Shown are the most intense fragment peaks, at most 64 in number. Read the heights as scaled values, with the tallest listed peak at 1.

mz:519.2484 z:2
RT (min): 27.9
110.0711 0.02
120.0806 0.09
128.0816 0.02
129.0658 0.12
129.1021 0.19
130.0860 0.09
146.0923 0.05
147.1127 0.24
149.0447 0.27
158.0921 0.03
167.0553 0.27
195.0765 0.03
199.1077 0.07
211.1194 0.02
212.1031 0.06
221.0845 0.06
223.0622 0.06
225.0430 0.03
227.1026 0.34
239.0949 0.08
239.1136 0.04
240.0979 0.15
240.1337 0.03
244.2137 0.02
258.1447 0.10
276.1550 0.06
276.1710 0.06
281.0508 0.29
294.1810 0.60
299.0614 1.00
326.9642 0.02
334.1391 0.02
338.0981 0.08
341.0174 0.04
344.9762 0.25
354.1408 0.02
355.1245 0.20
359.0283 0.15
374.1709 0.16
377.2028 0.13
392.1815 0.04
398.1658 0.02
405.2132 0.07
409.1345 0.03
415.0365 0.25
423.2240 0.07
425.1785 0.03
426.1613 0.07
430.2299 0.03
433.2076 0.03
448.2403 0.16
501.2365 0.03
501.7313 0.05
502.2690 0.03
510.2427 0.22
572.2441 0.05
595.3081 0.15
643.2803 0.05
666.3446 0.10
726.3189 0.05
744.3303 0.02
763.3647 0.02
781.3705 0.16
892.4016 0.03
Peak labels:
147.1127 y(1)+
276.1550 y(2)+
377.2028 y(3)+
448.2403 y(4)+
595.3081 y(5)+
666.3446 y(6)+
781.3705 y(7)+
129.1021 y(1)-H2O+
130.0860 y(1)-NH3+
258.1447 y(2)-H2O+
430.2299 y(4)-H2O+
763.3647 y(7)-H2O+
892.4016 y(8)-NH3+
239.1136 b(2)-H2O+
240.0979 b(2)-NH3+
354.1408 b(3)-H2O+
355.1245 b(3)-NH3+
425.1785 b(4)-H2O+
426.1613 b(4)-NH3+
572.2441 b(5)-H2O+
643.2803 b(6)-H2O+
744.3303 b(7)-H2O+
510.2427 p-H2O++
334.1391 internal DAF
120.0806 immonium F
Best hit: QQDAFATEK (high, 99%)
Modified residues: none; Precursor error: -0.3 ppm; Matched intensity: 33%

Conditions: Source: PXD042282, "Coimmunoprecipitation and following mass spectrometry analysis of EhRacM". organism=Entamoeba histolytica HM-1:IMSS. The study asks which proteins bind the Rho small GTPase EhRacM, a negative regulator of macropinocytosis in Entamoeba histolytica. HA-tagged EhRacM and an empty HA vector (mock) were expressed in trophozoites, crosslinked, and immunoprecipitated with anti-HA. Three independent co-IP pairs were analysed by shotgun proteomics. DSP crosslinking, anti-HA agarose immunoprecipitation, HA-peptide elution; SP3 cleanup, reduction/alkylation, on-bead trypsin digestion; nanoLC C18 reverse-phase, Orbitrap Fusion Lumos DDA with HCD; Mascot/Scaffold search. Recorded for this sample: strain: HM-1:IMSS; material: trophozoites; genotype: HA-EhRacM overexpression; treatment: DSP crosslinking; medium: BIS medium; extract: anti-HA co-immunoprecipitation eluate. The protease used was trypsin. Instrument of acquisition: Orbitrap Fusion Lumos.